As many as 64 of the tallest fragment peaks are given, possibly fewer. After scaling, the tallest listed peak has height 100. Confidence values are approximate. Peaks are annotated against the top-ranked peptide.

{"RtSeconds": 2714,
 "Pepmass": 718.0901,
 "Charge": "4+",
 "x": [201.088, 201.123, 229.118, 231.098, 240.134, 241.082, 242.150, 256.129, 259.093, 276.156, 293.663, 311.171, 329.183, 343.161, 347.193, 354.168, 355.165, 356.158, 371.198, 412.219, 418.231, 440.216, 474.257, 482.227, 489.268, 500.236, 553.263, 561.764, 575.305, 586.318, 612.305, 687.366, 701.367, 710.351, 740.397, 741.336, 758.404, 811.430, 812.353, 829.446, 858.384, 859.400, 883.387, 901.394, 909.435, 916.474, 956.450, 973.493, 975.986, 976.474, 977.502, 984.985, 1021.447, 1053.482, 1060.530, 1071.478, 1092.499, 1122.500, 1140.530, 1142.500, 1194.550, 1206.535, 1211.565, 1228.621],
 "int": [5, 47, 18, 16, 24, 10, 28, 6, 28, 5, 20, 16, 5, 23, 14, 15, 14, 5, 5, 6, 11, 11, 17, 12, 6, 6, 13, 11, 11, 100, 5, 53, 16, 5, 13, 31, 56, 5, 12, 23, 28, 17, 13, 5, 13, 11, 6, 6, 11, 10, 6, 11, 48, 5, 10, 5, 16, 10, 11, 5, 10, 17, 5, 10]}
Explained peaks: 201.09 -> internal-AE; 231.10 -> a2; 240.13 -> internal-APA; 241.08 -> b2-H2O; 242.15 -> internal-LQ; 256.13 -> internal-SAP; 259.09 -> b2; 276.16 -> y2; 293.66 -> y6++; 311.17 -> internal-APAA; 329.18 -> y3-H2O; 343.16 -> internal-AAAE; 347.19 -> y3; 354.17 -> b3-H2O; 371.20 -> y8-NH3++; 418.23 -> y4; 440.22 -> internal-PAAAE; 482.23 -> b4-H2O; 489.27 -> y5; 500.24 -> b4; 553.26 -> b5-H2O; 586.32 -> y6; 687.37 -> y7; 740.40 -> y8-H2O; 758.40 -> y8; 811.43 -> y9-H2O; 812.35 -> b8-H2O; 829.45 -> y9; 883.39 -> b9-H2O; 901.39 -> b9; 916.47 -> y10; 973.49 -> y11; 975.99 -> y21-H2O++; 976.47 -> y21-NH3++; 984.99 -> y21++; 1060.53 -> y12; 1122.50 -> b12-H2O; 1140.53 -> b12; 1142.50 -> b24++; 1228.62 -> y14
Proposed sequence: EELQAN(deam)GSAPAADKEEPASGSAATPAAAEK (prob. 90%)
Precursor error: +1.8 ppm
Matched intensity: 64%
Backbone bonds with an ion: 16 of 29
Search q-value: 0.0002
Protein: Myristoylated alanine-rich C-kinase substrate (Marcks, P26645)
Protein positions: 56-85
Taxon: Mus musculus

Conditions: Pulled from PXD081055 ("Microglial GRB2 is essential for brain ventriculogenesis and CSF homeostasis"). Material from Mus musculus was analysed. Sample details: material: whole brain; genotype: wild type (Grb2 fl/fl control). Protease for the digest: trypsin. Instrument = Q Exactive Plus; fragmentation = HCD.